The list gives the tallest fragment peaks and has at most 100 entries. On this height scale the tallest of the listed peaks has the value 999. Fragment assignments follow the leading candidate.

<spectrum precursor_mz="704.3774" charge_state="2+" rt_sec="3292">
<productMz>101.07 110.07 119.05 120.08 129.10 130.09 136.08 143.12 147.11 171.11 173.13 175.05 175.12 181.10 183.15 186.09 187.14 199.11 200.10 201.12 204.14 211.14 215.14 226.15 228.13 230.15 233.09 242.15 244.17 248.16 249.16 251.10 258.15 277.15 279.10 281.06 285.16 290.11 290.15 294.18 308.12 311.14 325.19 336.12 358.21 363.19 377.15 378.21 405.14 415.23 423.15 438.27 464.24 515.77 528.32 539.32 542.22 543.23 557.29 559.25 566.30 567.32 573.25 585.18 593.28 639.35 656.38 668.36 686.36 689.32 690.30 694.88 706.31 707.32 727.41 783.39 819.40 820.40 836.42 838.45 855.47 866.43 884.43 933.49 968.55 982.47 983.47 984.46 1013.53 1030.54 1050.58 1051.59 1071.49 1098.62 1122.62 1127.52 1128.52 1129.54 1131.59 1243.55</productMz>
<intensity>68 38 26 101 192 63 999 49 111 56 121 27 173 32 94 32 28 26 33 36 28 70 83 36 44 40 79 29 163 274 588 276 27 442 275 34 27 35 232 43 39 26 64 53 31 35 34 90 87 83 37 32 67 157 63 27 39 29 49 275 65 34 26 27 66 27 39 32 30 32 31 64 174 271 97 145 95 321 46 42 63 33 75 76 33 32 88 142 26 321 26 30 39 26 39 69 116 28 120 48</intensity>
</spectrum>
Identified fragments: 147.11 (y1); 248.16 (y2); 363.19 (y3); 464.24 (y4); 593.28 (y5); 820.40 (y7); 933.49 (y8); 1030.54 (y9); 515.77 (y9++); 1131.59 (y10); 566.30 (y10++); 277.15 (b2); 129.10 (y1-H2O); 130.09 (y1-NH3); 230.15 (y2-H2O); 557.29 (y10-H2O++); 249.16 (a2); 171.11 (int. TP-CO); 181.10 (int. TP-H2O); 183.15 (int. PL-CO); 187.14 (int. LT-CO); 199.11 (int. TP); 211.14 (int. PL); 215.14 (int. LT); 228.13 (int. LN); 325.19 (int. PLN); 438.27 (int. PLNI); 668.36 (int. PLNIET); 136.08 (Y immonium)
Rank 1: YLTPLNIETN[Deamidated]TK
How sure: 90%
Alternative assignments: YLTPLINETN[Deamidated]TK (5%)
Two adjacent residues could be the other way round.
Chemical formula: C63H102N14O22
Precursor mass error: +7.8 ppm
Explained intensity: 48%
Bonds covered: 9 of 11
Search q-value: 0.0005
Observed mass: 1406.740 Da

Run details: The origin of the sample is Maribacter sp. MAR_2009_72. Experimental condition: strain: MAR_2009_72 (DSM 29384); material: cells; medium: HaHa_100V with 0.3 g/L casamino acids; treatment: galactose; dose: 2 g/L; time: harvest at OD600 0.25. enzyme=trypsin. Spectra were acquired by HCD fragmentation; the instrument was Q Exactive HF.